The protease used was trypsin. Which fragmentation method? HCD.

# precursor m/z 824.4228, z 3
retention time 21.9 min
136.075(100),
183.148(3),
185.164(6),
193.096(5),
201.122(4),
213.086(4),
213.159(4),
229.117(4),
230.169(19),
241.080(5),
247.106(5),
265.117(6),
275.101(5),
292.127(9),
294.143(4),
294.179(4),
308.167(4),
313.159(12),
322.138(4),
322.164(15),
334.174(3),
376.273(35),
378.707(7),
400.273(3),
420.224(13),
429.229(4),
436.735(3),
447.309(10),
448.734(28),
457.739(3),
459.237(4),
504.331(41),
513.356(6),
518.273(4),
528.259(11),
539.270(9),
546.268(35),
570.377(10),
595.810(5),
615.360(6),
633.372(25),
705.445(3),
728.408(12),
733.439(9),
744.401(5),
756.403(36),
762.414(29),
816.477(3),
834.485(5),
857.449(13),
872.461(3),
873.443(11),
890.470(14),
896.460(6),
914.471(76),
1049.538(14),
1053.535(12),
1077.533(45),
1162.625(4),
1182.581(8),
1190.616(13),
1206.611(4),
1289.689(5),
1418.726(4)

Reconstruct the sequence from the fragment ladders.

Precursor m/z 824.4228 at 3+ works out to 2470.247 Da neutral mass.

y ions: C-terminus first, starting mass water plus a proton (19.018):
y1 376.273: +357.255 = K(+229.16)
y2 447.309: +71.036 = A
y3 504.331: +57.022 = G
y4 633.372: +129.041 = E
y5 762.414: +129.042 = E
y6 890.470: +128.056 = Q
y7 1053.535: +163.065 = Y
y8 1182.581: +129.046 = E
Final y -> MH+: 1288.67 = unidentified residues

Series: b; read from: N-terminus; start: a proton (1.007):
b? 459.237: +458.230 = possibly D + N, after taking off the terminal +229.16
b? 546.268: +87.031 = S
b? 756.403: +210.135 = possibly L/I + P
b? 857.449: +101.046 = T
b? 914.471: +57.022 = G
b? 1077.533: +163.062 = Y
b? 1190.616: +113.083 = L/I
b? 1289.689: +99.073 = V
b? 1418.726: +129.037 = E

Result: <gap 458.230>S<gap 210.135>TGYLVEYQEEGAK[+229.1629], incomplete where a mass is shown. L is written for L/I.

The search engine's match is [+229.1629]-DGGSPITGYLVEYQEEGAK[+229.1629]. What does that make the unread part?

458.230: [+229.1629]-DGG, 458.233 by calculation
210.135: PI, 210.137 by calculation
The peptide's calculated mass is 2470.263 Da.

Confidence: near certain
Fragment annotation:
- 136.075: Imm-Y
- 914.471: b8
- 1077.533: b9
- 504.331: y3
- 756.403: b6
- 376.273: y1
- 546.268: b4
- 762.414: y5
- 633.372: y4
- 230.169: intact tag
- 890.470: y6
- 1049.538: a9
- 1190.616: b10
- 857.449: b7
- 1053.535: y7
- 728.408: a6
- 873.443: y6-NH3
- 528.259: b4-H2O
- 447.309: y2
- 292.127: internal YQ
- 1182.581: y8
- 896.460: b8-H2O
- 615.360: y4-H2O
- 185.164: internal LV-CO
- 1289.689: b11
- 744.401: y5-H2O
- 213.159: internal LV
- 1162.625: a10
- 1418.726: b12
- 518.273: a4
- 229.117: internal VE
- 459.237: b3
- 201.122: internal VE-CO
- 322.138: internal TGY
- 334.174: internal GYL
- 872.461: y6-H2O
- 436.735: y6-H2O++